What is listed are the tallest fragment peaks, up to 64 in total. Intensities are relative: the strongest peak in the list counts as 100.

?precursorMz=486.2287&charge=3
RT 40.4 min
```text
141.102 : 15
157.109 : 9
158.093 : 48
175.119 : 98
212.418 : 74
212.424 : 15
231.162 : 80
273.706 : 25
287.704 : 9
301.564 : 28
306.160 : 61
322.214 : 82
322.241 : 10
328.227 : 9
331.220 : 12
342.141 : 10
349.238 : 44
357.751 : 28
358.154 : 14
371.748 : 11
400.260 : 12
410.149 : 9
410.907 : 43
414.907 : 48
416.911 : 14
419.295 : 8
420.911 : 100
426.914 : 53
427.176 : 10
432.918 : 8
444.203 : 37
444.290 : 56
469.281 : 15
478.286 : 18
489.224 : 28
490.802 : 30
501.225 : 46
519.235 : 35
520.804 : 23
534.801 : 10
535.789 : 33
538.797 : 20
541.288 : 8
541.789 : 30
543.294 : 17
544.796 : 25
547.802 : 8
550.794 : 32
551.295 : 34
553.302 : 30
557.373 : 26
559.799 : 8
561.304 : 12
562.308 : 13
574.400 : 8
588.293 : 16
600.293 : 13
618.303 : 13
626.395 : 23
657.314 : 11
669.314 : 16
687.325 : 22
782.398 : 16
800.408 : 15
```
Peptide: [TMTpro]-RLS[Phospho]VGSS[Phospho]MR (medium) or [TMTpro]-RLS[Phospho]VGS[Phospho]SMR (very low)
The fragments leave the site open.
Species: Mus musculus | Precursor neutral mass: 1455.664 Da
Ion assignments for the leading candidate:
```text
141.102 : 15 "?"
157.109 : 9 "y_1-H2O+"
158.093 : 48 "y_1-NH3+"
175.119 : 98 "y_1+"
212.418 : 74 "?"
212.424 : 15 "?"
231.162 : 80 "b_1++"
273.706 : 25 "?"
287.704 : 9 "b_2++"
301.564 : 28 "?"
306.160 : 61 "y_2+"
322.214 : 82 "b_3-H3PO4++"
322.241 : 10 "?"
328.227 : 9 "?"
331.220 : 12 "?"
342.141 : 10 "?"
349.238 : 44 "?"
357.751 : 28 "?"
358.154 : 14 "?"
371.748 : 11 "b_4-H3PO4++"
400.260 : 12 "b_5-H3PO4++"
410.149 : 9 "?"
410.907 : 43 "?"
414.907 : 48 "?"
416.911 : 14 "?"
419.295 : 8 "?"
420.911 : 100 "?"
426.914 : 53 "?"
427.176 : 10 "?"
432.918 : 8 "?"
444.203 : 37 "?"
444.290 : 56 "?"
469.281 : 15 "?"
478.286 : 18 "?"
489.224 : 28 "?"
490.802 : 30 "?"
501.225 : 46 "?"
519.235 : 35 "y_5-H3PO4+"
520.804 : 23 "?"
534.801 : 10 "?"
535.789 : 33 "?"
538.797 : 20 "?"
541.288 : 8 "?"
541.789 : 30 "?"
543.294 : 17 "?"
544.796 : 25 "?"
547.802 : 8 "?"
550.794 : 32 "?"
551.295 : 34 "?"
553.302 : 30 "?"
557.373 : 26 "b_2-NH3+"
559.799 : 8 "?"
561.304 : 12 "?"
562.308 : 13 "?"
574.400 : 8 "b_2+"
588.293 : 16 "?"
600.293 : 13 "?"
618.303 : 13 "y_6-H3PO4+"
626.395 : 23 "?"
657.314 : 11 "?"
669.314 : 16 "?"
687.325 : 22 "?"
782.398 : 16 "?"
800.408 : 15 "?"
```

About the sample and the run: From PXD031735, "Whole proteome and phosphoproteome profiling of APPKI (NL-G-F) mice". This sample is of Mus musculus origin. For digestion, trypsin was used. Acquired on Q Exactive HF with HCD.